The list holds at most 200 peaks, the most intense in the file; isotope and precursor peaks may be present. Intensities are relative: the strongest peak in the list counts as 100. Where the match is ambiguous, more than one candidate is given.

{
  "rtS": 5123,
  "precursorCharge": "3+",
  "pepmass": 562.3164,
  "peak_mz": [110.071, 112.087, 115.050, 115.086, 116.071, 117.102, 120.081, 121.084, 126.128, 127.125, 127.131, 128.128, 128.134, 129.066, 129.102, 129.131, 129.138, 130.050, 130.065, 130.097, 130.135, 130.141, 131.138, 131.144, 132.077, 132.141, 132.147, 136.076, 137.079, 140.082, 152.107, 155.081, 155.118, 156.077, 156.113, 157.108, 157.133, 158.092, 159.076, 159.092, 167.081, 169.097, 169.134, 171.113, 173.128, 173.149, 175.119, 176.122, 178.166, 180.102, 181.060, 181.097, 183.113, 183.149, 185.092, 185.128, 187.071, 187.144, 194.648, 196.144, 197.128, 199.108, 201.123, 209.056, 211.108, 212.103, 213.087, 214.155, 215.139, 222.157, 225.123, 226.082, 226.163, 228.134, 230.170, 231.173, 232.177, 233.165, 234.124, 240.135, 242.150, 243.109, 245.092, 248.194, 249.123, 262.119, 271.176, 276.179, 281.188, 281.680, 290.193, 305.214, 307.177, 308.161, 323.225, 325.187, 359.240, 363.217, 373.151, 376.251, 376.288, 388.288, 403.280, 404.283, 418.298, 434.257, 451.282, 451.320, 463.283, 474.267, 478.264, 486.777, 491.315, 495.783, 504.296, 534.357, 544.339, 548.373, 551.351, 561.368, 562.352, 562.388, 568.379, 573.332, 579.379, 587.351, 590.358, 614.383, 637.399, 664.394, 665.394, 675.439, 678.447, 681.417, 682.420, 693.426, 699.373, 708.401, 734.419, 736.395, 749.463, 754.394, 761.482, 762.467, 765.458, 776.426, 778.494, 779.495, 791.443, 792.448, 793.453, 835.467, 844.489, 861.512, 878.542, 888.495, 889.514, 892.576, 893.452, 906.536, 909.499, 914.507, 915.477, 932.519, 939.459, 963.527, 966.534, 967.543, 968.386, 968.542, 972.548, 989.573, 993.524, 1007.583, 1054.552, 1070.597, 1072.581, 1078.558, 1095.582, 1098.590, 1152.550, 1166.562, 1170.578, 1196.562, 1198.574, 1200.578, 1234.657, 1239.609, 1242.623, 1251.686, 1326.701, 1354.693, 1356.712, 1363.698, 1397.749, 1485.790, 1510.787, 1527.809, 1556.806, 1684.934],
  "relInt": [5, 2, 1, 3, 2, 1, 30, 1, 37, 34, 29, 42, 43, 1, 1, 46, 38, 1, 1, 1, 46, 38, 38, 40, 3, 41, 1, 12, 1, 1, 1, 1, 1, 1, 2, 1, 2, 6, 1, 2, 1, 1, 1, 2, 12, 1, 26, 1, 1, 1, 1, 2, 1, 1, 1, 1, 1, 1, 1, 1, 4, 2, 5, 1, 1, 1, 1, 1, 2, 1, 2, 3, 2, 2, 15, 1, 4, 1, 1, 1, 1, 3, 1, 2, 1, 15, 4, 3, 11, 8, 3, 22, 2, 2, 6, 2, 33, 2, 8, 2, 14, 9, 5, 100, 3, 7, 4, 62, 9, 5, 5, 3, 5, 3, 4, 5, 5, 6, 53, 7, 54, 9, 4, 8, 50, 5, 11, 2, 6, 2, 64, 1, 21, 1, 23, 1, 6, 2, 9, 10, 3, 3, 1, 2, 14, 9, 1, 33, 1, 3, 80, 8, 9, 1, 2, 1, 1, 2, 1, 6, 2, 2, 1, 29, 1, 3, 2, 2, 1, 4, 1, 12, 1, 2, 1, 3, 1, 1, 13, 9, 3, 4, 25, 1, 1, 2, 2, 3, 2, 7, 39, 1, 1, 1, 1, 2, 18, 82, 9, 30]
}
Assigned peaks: 175.119 y1, 359.240 y3, 474.267 y4, 587.351 y5, 734.419 y6, 835.467 y7, 932.519 y8, 1095.582 y9, 1251.686 y10, 434.257 b1, 590.358 b2, 1098.590 b6, 1326.701 b8, 1397.749 b9, 699.373 b9++, 157.108 y1-H2O, 158.092 y1-NH3, 271.176 y2-NH3, 914.507 y8-H2O, 1078.558 y9-NH3, 1234.657 y10-NH3, 573.332 b2-NH3, 736.395 b3-NH3, 1070.597 a6, 1684.934 precursor, 112.087 imm. R-NH3, 120.081 imm. F, 136.076 imm. Y, 305.214 cleaved tag, 126.128 tag reporter, 127.125 tag reporter, 127.131 tag reporter, 128.128 tag reporter, 128.134 tag reporter, 129.131 tag reporter, 129.138 tag reporter, 130.135 tag reporter, 130.141 tag reporter, 131.138 tag reporter, 131.144 tag reporter, 132.141 tag reporter, 132.147 tag reporter, 121.084 imm. F isotope, 137.079 imm. Y isotope, 176.122 y1 isotope
Leading candidate: (+304.21)-ERYPTFIDALR (confidence 0.99)
Chemical formula: C71[13C]7H122N18[15N]2O21 | Precursor mass error: +0.3 ppm | Bonds covered: 10 of 10 | Source protein: Pescadillo homolog (Pes1, Q9EQ61) | Position in protein: 122-132 | Organism: Mus musculus | Order taken from the database: none
Likely interfering peptide: (+304.21)-VFNQITVQK(+304.21) (3+, m/z 562.35): 451.320 y1, 551.351 b2, 579.379 y2, 665.394 b3, 678.447 y3, 779.495 y4, 793.453 b4, 892.576 y5, 906.536 b5, 1007.583 b6

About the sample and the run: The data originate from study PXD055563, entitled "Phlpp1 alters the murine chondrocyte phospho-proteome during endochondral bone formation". Biological source: Mus musculus. Sample conditions: material: chondrocytes; extract: total protein (unenriched); fraction: 07. Proteolysis: trypsin. Spectrometer: Orbitrap Fusion Lumos.